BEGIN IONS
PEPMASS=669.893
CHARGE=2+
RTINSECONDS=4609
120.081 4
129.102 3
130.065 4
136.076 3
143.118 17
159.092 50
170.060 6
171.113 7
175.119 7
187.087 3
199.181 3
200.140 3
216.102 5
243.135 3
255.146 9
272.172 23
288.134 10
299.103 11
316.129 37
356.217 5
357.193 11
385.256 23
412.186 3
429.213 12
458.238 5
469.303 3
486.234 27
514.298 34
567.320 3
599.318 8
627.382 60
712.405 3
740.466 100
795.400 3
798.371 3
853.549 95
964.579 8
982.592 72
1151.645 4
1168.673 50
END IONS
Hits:
1) AVWEILLEIPR	0.99
Matched intensity: 92%; Backbone bonds with an ion: 9 of 10; Measured neutral mass: 1337.771 Da; Order not fixed by the main ion series: A1-V2
Annotation: a2 = 143.118, imm. W = 159.092, b2 = 171.113, y1 = 175.119, internal EI = 243.135, y2-NH3 = 255.146, y2 = 272.172, internal WE-CO = 288.134, internal WE = 316.129, internal EIL = 356.217, b3 = 357.193, y3 = 385.256, internal WEI = 429.213, a4 = 458.238, internal EILL = 469.303, b4 = 486.234, y4 = 514.298, b5 = 599.318, y5 = 627.382, b6 = 712.405, y6 = 740.466, y7 = 853.549, y8-H2O = 964.579, y8 = 982.592, y9-NH3 = 1151.645, y9 = 1168.673

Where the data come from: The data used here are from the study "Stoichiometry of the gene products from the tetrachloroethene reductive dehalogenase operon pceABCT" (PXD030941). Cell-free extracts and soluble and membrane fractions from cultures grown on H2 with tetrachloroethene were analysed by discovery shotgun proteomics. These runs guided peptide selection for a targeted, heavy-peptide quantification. Enzymatic digestion was performed using trypsin. Spectra from Orbitrap Exploris 480.